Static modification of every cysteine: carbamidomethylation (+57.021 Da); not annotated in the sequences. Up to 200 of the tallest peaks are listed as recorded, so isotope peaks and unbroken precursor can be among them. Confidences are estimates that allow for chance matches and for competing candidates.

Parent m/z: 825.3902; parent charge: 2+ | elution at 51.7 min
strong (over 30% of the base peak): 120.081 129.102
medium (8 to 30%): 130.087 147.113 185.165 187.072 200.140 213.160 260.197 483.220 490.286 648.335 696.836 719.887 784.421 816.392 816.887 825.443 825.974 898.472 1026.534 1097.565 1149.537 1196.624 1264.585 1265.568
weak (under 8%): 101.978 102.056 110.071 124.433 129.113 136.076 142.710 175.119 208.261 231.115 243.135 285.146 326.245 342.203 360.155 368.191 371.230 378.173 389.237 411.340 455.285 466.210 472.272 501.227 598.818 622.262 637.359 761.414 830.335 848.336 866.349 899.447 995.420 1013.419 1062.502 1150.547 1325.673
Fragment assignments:
102.06 a1
120.08 imm. F
129.10 y1-H2O
130.09 y1-NH3
136.08 imm. Y
147.11 y1
187.07 b2
200.14 int AK
243.14 int EI
260.20 y2
368.19 b4-H2O
371.23 y3-H2O
389.24 y3
472.27 y4-H2O
483.22 b5-H2O
490.29 y4
501.23 b5
622.26 b11-H2O²⁺
637.36 y5
696.84 y11²⁺
784.42 y6
816.39 p-H2O²⁺
816.89 p-H2O²⁺ M+1
848.34 b8-H2O
866.35 b8
899.45 y7
995.42 b9-H2O
1013.42 b9
1062.50 y8
1149.54 y9
1150.55 y9 M+1
1264.59 y10
Call: EGAKDSYDFFTEIK
Chance of being right: 99%
Molecular formula: C75H108N16O26; Theoretical neutral mass: 1648.7621 Da; Precursor mass error: +2.3 ppm; Matched intensity: 66%; Bonds covered: 12 of 13; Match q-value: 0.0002; Protein match: 2-aminomuconic semialdehyde dehydrogenase (ALDH8A1, Q9H2A2); Organism: Homo sapiens; Measured neutral mass: 1648.766 Da; Stretches of unproven order: E1-G2
Apparently also in the isolation window: LVLEVAQHLGESTVR, 2+, precursor 825.96. Ions: y1 175.12, b2 213.16, b3 326.25, b4 455.29, y7 761.41, y8 898.47, y9 1026.53, y10 1097.57, y12 1325.67

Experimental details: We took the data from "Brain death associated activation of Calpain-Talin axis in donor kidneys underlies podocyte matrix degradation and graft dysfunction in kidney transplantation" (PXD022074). Material from Homo sapiens was analysed. Peptides were produced with trypsin as the protease. Instrument of acquisition: Q Exactive HF.